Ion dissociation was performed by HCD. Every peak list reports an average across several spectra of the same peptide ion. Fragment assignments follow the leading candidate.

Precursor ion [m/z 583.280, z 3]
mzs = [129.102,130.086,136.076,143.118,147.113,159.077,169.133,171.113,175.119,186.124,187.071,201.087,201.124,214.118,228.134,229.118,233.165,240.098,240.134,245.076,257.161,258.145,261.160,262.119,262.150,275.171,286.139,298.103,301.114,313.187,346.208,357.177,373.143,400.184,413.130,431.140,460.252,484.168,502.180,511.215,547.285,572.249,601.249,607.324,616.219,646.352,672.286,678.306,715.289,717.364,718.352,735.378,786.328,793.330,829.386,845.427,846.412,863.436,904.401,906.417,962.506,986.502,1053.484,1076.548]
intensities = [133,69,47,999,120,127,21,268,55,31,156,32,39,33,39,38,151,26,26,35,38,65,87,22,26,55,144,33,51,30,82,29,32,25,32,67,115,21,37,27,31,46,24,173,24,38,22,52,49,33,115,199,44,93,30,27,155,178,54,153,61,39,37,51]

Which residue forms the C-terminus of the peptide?
The residue is lysine (K).

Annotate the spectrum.
y1 +K 147.11, y2 +Q 275.17, y3 +A 346.21, y4 +N 460.25, y5 +F 607.32, y6 +Q 735.38, y7 +Q 863.44, y8 +V 962.51, y9 +N 1076.55, b2 +GI 171.11, b3 +D 286.14, b4 +A 357.18, b6 +ED 601.25, b7 +A 672.29, b8 +N 786.33, y1-H2O 129.10, y1-NH3 130.09, y2-H2O 257.16, y6-NH3 718.35, y7-NH3 846.41, a2 143.12, a3 258.15, internal-DA-CO 159.08, internal-NV-CO 186.12, internal-DA 187.07, internal-AE 201.09, internal-ID-CO 201.12, internal-NV 214.12, internal-VQ 228.13, internal-ID 229.12, internal-ED 245.08, internal-FN 262.12, internal-DAN 301.11, internal-DANV 400.18, internal-DAED 431.14

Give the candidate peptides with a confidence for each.
GIDAEDANVQQFNAQK, probability 99%

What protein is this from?
Acidic protein MsyB (msyB, P25738), residues 24 to 39.